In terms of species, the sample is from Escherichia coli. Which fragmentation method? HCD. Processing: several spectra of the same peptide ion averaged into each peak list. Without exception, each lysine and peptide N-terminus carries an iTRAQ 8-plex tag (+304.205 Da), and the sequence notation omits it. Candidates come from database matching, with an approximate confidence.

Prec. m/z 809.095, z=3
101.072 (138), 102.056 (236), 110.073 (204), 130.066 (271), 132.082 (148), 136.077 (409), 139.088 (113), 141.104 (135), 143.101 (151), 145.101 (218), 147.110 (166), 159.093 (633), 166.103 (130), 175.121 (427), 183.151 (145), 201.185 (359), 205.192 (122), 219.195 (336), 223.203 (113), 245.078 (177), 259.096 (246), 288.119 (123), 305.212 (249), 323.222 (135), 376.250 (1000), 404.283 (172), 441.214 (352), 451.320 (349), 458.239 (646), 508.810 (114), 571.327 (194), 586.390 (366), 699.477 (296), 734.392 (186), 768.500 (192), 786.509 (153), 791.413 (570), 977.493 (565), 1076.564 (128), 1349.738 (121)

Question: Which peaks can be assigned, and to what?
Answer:
102.056 immonium E
136.077 immonium Y
159.093 immonium W
175.121 y1+
245.078 DE internal
288.119 TAD internal
305.212 whole tag
376.250 b1+
441.214 y4-NH3+
458.239 y4+
571.327 y5+
586.390 b3+
699.477 b4+
734.392 y6+
768.500 b5-H2O+
786.509 b5+
791.413 y7+
977.493 y8+
1076.564 y9+
1349.738 b10+

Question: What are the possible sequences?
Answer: APILSFTADEVWGYLPGER (very strong, 99%)

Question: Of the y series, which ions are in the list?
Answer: y1, y4, y5, y6, y7, y8 and y9.

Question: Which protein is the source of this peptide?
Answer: Isoleucine--tRNA ligase (ileS, P00956), residues 764 to 782.

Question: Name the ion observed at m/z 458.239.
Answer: m/z 458.239 is labelled y4+, which refers to the last 4 residues (PGER), charge 1+.

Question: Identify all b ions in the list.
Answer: b1, b3, b4, b5 and b10.